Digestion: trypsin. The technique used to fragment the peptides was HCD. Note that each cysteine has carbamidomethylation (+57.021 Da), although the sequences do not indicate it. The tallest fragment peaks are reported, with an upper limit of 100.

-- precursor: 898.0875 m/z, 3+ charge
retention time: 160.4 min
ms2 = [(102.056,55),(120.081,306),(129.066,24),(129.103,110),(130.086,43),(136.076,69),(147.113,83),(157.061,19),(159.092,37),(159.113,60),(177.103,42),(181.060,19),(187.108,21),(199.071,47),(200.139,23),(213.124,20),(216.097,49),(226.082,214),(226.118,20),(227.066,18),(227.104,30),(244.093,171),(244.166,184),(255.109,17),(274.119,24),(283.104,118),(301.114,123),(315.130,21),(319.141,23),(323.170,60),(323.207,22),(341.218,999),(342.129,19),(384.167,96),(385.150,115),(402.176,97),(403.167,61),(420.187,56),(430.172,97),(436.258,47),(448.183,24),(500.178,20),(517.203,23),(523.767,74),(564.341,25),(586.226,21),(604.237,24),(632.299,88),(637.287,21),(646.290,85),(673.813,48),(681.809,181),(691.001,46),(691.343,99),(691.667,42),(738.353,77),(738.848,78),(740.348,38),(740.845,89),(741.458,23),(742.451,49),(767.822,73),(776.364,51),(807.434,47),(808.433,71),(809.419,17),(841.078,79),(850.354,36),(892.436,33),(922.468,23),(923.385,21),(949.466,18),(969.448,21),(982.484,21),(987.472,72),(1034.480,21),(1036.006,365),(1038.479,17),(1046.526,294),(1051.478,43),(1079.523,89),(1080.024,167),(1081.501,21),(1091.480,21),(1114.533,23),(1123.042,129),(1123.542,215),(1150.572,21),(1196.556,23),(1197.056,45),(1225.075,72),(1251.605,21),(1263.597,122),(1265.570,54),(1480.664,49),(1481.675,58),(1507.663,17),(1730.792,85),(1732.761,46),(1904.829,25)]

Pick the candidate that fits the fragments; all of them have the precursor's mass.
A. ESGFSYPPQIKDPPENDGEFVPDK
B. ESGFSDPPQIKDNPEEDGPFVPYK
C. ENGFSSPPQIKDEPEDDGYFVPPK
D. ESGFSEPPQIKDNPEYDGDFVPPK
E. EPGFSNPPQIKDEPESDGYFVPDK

Best fit: C
b and y ions matched to peaks: 1 for A, 3 for B, 16 for C, 5 for D and 3 for E.

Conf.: confident, 99%
Peak assignments: 341.218 = y(3), 1036.006 = y(18)^2+, 120.081 = F immonium, 1123.542 = y(20)^2+ 13C, 226.082 = b(2)-H2O, 244.166 = y(2), 244.093 = b(2), 1080.024 = y(19)^2+ 13C, 1123.042 = y(20)^2+, 301.114 = b(3), 1263.597 = y(11), 283.104 = b(3)-H2O, 129.103 = y(1)-H2O, 430.172 = b(4)-H2O, 1079.523 = y(19)^2+, 632.299 = y(11)^2+, 147.113 = y(1), 987.472 = y(17)^2+, 1225.075 = y(22)^2+, 136.076 = Y immonium, 323.170 = int(PPQ), 420.187 = a(4), 102.056 = a(1), 216.097 = a(2), 807.434 = y(7), 436.258 = int(PPQI), 130.086 = y(1)-NH3, 227.104 = int(EP), 604.237 = b(6)-H2O, 448.183 = b(4), 922.468 = y(8), 319.141 = int(NGF), 1114.533 = y(20)-NH3^2+, 517.203 = b(5)-H2O, 323.207 = y(3)-H2O, 226.118 = int(PQ), 342.129 = int(DEP), 227.066 = b(2)-NH3, 1507.663 = y(13)